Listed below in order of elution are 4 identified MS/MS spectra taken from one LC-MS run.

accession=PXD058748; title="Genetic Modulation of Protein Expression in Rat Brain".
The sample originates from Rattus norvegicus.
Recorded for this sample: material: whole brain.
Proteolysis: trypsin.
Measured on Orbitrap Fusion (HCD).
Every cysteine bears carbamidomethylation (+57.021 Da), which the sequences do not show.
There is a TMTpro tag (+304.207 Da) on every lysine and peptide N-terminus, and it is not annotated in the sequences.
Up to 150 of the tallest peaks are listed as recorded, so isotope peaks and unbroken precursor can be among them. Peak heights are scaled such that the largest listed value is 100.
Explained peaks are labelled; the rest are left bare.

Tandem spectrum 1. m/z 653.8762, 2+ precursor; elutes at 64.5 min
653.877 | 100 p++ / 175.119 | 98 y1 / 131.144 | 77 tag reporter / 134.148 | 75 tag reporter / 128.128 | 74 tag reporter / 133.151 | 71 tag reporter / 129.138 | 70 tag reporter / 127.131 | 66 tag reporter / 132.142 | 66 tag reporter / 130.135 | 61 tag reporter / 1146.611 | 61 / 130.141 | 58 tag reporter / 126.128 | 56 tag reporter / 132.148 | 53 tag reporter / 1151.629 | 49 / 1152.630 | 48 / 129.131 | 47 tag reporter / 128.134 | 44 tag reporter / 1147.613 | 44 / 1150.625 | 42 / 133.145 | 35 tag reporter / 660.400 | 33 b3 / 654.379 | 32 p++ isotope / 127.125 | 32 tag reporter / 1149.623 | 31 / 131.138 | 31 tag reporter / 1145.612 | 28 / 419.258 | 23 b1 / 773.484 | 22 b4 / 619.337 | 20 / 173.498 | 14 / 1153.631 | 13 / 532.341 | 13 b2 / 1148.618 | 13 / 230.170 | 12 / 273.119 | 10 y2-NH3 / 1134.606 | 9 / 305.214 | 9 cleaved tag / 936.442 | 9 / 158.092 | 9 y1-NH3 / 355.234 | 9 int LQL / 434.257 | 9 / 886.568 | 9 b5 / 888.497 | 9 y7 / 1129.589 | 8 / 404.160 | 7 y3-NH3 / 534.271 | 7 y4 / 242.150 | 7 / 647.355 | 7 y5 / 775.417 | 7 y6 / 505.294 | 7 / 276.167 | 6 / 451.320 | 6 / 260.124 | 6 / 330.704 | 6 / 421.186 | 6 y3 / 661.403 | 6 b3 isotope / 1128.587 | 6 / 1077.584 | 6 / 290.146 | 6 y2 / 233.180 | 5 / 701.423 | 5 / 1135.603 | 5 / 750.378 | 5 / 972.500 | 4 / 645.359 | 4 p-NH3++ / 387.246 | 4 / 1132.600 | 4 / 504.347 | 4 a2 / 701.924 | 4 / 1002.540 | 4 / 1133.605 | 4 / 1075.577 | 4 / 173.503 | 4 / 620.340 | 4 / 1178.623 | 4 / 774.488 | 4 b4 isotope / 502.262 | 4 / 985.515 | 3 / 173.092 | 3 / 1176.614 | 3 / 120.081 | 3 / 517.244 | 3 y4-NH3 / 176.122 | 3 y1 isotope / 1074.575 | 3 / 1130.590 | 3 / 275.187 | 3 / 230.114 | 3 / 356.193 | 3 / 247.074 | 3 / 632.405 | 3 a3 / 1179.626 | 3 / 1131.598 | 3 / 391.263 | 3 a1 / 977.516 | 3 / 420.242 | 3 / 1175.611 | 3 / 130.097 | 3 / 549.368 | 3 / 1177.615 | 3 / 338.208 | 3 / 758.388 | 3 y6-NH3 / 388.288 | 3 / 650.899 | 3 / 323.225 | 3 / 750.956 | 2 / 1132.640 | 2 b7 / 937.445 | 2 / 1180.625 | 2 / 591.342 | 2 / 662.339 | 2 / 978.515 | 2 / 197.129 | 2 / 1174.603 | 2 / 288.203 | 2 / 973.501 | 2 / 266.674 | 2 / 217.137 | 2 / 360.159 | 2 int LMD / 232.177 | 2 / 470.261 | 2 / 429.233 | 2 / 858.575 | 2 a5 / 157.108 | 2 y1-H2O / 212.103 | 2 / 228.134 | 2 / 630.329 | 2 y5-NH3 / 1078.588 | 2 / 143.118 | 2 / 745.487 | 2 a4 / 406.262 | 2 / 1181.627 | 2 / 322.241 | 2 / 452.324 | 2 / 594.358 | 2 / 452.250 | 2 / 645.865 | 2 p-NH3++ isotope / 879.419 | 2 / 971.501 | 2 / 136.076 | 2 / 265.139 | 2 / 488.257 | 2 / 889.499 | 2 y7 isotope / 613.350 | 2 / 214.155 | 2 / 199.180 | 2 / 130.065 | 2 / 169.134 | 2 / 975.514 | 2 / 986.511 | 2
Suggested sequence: NLQLLMDR (confidence 0.99)
Mass error: -1.6 ppm | Precursor neutral mass: 1305.738 Da

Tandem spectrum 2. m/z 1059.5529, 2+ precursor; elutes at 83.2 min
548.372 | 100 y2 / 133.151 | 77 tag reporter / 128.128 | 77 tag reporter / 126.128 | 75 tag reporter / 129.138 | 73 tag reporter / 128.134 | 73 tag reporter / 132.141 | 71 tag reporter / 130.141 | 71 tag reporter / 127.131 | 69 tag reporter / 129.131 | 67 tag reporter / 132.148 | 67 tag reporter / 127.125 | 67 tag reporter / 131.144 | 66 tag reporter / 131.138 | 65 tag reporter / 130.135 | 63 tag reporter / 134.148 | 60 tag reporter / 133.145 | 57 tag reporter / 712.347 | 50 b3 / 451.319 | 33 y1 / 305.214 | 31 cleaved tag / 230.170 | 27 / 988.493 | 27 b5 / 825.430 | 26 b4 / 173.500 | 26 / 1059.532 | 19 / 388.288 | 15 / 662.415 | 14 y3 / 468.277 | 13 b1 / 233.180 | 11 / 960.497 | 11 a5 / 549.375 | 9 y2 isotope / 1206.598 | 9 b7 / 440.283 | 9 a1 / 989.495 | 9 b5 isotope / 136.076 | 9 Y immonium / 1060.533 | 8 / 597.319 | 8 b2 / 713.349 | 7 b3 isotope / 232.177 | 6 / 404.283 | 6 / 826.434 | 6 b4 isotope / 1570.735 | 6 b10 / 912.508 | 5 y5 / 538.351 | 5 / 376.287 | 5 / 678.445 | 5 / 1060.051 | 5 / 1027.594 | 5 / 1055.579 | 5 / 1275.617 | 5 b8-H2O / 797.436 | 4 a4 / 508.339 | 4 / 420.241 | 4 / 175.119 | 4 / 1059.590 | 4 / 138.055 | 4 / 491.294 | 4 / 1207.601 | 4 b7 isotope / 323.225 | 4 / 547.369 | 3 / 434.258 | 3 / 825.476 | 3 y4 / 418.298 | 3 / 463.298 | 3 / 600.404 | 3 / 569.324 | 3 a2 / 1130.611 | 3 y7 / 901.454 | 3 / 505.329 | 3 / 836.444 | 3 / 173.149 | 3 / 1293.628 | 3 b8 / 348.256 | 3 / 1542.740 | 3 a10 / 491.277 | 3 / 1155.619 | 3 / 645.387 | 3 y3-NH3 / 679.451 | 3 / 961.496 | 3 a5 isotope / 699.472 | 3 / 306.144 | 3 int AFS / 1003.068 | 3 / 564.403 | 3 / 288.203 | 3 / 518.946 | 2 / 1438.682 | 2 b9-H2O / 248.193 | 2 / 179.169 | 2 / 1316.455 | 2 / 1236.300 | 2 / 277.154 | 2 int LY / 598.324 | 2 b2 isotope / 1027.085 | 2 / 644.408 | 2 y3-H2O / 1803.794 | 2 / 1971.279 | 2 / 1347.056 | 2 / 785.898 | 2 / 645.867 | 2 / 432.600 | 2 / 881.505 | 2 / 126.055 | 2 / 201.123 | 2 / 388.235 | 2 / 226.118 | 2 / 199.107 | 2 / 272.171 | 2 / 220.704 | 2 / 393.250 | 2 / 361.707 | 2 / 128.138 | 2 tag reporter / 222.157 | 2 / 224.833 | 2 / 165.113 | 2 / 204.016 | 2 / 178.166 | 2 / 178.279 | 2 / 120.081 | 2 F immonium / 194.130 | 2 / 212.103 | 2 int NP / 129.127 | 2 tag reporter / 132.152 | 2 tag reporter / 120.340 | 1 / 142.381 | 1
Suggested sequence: YEDLYAFSYNPK (confidence 0.99)
Mass error: -2.6 ppm | Precursor neutral mass: 2117.091 Da

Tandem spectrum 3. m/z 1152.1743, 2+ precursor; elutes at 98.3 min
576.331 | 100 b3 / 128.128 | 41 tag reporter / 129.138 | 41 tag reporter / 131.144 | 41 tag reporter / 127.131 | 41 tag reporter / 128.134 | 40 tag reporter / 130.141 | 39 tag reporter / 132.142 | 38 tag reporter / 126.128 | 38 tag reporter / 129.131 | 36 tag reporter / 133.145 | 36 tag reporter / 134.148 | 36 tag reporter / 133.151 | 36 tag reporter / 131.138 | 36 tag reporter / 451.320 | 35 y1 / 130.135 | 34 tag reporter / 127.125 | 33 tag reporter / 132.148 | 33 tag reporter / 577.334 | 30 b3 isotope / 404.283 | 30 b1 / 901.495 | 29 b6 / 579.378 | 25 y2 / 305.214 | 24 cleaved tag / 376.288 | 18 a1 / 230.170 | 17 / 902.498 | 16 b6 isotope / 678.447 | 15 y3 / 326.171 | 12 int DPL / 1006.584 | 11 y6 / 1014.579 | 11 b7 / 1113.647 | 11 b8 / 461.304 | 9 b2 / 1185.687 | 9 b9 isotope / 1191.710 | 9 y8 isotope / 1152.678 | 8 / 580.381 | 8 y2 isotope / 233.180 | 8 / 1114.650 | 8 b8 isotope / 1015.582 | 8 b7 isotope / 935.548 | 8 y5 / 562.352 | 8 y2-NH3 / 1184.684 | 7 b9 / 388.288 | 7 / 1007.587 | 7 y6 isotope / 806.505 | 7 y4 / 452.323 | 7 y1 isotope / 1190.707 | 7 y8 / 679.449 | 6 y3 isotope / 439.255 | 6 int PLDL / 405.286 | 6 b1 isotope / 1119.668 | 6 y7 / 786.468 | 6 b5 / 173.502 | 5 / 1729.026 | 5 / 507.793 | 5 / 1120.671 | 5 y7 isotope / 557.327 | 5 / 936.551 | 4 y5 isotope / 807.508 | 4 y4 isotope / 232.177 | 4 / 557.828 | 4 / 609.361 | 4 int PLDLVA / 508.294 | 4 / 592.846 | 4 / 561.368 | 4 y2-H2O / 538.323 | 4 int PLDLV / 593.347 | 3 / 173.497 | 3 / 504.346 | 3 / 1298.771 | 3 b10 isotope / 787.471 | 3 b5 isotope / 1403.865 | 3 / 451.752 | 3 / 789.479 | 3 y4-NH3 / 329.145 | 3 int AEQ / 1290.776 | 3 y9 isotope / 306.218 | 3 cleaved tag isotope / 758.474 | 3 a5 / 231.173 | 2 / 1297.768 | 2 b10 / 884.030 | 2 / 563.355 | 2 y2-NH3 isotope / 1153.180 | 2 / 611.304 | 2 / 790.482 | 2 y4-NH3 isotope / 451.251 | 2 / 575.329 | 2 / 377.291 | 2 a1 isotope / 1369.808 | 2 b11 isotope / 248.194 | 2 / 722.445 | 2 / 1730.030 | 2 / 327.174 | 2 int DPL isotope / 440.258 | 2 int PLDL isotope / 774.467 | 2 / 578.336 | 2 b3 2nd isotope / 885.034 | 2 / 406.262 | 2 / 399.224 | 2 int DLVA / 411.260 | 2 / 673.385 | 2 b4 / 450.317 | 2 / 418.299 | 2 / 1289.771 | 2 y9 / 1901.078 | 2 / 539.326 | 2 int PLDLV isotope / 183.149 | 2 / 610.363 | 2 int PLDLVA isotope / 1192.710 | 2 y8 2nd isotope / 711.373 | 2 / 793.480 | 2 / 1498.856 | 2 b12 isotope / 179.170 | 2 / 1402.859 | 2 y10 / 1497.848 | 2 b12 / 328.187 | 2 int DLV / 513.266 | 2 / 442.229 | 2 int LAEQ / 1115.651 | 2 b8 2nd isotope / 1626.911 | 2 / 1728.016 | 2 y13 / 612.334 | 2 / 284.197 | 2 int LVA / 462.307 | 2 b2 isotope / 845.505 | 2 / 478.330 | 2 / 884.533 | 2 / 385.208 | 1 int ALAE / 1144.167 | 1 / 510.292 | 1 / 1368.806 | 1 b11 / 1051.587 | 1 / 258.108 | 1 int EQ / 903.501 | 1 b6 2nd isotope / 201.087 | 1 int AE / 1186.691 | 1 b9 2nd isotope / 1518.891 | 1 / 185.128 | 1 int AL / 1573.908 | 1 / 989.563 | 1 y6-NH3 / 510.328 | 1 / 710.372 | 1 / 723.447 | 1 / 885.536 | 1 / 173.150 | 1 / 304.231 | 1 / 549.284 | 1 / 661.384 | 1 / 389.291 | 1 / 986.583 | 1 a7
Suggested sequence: VGDPLDLVALAEQVQK (confidence 0.99)
Mass error: -2.3 ppm | Protein: Similar to human chromosome 1 open reading frame 50 (C5h1orf50, D4A7G9) | Protein positions: 50-65 | Species: Rattus norvegicus | Precursor neutral mass: 2302.334 Da

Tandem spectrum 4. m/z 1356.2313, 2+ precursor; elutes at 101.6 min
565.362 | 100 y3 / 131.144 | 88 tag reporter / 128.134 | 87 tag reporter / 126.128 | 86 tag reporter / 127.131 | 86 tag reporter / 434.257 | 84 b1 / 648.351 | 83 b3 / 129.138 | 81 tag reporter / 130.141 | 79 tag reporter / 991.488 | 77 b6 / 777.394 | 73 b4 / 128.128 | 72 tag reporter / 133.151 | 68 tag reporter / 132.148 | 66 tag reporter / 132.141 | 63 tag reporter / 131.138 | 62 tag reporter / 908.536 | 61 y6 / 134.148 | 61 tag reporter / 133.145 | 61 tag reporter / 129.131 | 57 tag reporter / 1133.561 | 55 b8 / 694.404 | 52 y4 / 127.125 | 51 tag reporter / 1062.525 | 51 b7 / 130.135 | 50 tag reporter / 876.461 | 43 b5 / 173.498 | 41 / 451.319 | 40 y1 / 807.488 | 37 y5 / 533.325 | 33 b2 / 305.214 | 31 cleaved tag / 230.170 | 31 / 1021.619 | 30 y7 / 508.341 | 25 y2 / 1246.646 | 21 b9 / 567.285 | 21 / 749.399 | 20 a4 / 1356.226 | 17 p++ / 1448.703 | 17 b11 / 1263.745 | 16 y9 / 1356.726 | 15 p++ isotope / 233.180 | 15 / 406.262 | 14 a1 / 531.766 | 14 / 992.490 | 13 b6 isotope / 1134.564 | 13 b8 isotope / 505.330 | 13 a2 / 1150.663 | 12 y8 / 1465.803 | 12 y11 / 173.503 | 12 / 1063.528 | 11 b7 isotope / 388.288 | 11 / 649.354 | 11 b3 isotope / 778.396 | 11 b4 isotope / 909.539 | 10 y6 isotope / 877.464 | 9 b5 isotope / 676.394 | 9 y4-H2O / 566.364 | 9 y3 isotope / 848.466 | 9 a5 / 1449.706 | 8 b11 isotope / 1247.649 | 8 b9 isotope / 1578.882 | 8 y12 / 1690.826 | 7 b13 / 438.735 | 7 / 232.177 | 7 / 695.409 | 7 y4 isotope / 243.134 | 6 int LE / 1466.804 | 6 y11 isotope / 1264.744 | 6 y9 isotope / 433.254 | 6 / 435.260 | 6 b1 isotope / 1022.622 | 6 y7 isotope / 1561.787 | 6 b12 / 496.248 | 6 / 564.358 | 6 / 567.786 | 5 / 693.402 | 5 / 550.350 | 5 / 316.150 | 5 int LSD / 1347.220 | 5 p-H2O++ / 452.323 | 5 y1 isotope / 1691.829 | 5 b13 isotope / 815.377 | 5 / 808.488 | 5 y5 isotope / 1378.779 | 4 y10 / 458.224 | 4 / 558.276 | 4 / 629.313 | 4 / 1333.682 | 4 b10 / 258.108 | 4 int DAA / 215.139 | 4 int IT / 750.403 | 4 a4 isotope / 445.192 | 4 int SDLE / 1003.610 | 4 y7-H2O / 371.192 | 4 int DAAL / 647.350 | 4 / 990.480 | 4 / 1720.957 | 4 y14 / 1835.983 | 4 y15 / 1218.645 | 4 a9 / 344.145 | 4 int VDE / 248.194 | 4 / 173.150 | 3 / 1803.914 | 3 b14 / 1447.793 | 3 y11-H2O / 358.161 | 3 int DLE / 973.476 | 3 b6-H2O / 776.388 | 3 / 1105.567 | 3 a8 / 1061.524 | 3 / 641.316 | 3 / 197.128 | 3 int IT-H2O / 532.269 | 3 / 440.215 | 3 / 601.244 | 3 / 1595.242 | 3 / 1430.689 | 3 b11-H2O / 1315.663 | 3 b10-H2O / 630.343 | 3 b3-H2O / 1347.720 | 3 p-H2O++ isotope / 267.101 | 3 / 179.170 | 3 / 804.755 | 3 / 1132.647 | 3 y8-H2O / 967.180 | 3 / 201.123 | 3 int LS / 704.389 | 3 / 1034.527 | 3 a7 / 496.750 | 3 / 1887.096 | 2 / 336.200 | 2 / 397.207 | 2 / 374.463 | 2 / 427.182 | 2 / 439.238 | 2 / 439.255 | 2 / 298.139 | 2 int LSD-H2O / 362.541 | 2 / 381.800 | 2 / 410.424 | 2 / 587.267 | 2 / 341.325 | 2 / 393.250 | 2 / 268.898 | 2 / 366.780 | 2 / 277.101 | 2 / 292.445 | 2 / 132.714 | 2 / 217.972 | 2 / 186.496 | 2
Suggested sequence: EVDEVDAALSDLEITLEGGK (confidence 0.99)
Mass error: +2.6 ppm | Protein: FERM domain containing kindlin 2 (Fermt2, A0A8I6G699) | Protein positions: 589-608 | Species: Rattus norvegicus | Precursor neutral mass: 2710.448 Da